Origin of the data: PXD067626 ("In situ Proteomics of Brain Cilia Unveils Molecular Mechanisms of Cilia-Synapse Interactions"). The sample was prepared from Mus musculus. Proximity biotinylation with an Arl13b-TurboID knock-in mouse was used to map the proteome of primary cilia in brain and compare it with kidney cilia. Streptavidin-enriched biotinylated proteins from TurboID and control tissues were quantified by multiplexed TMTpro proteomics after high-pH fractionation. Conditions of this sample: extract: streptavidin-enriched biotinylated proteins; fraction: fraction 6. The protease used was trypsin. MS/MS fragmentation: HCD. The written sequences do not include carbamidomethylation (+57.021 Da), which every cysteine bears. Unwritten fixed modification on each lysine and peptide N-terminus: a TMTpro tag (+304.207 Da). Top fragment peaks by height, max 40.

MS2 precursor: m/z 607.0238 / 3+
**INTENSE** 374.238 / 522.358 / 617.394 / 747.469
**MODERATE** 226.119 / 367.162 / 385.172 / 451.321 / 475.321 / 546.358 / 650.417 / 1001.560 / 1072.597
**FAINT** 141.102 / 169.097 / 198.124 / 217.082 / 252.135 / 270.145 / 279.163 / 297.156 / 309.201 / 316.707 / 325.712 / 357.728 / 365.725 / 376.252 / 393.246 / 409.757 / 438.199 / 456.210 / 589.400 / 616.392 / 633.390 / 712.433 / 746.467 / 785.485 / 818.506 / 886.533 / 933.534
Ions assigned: y1+ +K 451.32 | y2+ +A 522.36 | y3+ +Q 650.42 | y3++ 325.71 | y4+ +P 747.47 | y4++ 374.24 | y5+ +A 818.51 | y5++ 409.76 | y6+ +D 933.53 | b1+ +A 376.25 | b2+ +V 475.32 | b3+ +A 546.36 | b4+ +A 617.39 | b6+ +PA 785.49 | b7+ +T 886.53 | b8+ +D 1001.56 | b9+ +A 1072.60 | y3-NH3+ 633.39 | y4-NH3++ 365.73 | a4+ 589.40 | internal AP-CO 141.10 | internal AP 169.10 | internal PQ-CO 198.12 | internal TD 217.08 | internal PQ 226.12 | internal PAT-H2O 252.14 | internal PAT 270.15 | internal APQ 297.16 | internal PATD 385.17 | internal PATDA 456.21
Proposed sequence: AVAAPATDAPQAK - confident
Modifications: only the fixed ones
Formula: C68[13C]14H137N17[15N]4O24
Calculated monoisotopic mass: 1818.0496 Da
Precursor error: -0.0 ppm
Backbone bonds with an ion: 11 of 12
Protein match: Neural cell adhesion molecule 1 (Ncam1, P13595)
Protein positions: 962-974
Organism: Mus musculus
Peptide ends: one end was not made by the enzyme